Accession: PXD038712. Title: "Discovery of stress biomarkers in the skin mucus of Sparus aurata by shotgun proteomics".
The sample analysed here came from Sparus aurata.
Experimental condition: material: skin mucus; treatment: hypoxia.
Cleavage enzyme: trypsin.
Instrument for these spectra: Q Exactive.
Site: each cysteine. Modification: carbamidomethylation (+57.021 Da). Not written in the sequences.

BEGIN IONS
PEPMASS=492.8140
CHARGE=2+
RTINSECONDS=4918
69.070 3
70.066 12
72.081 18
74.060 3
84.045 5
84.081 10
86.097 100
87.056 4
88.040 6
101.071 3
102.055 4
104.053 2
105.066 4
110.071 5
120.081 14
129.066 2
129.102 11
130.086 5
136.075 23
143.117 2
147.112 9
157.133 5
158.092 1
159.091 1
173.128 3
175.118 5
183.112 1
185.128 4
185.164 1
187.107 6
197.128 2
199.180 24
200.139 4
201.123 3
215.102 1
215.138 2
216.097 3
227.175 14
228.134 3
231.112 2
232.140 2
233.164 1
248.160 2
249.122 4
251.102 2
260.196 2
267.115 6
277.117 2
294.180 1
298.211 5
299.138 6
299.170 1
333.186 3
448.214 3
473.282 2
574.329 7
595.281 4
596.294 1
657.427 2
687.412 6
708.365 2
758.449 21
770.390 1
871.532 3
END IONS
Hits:
* ILALTQIGR, firm, 99%
Modifications: none
Formula: C44H81N13O12
Monoisotopic mass: 983.6128 Da
Precursor mass error: +0.7 ppm
Intensity explained: 52%
Protein match: 26S proteasome non-ATPase regulatory subunit 5 (PSMD5, A0A671W8D0)
Neutral mass: 983.613 Da
Explained peaks:
mz,ion
74.060,immonium T
84.045,immonium Q-NH3
86.097,immonium L/I
101.071,immonium Q
157.133,internal-LA-CO
158.092,y1-NH3
175.118,y1
185.128,internal-LA
197.128,internal-LT-H2O
199.180,a2
215.138,internal-LT
227.175,b2
232.140,y2
298.211,b3
299.170,internal-QIG
473.282,y4
574.329,y5
687.412,y6
758.449,y7
871.532,y8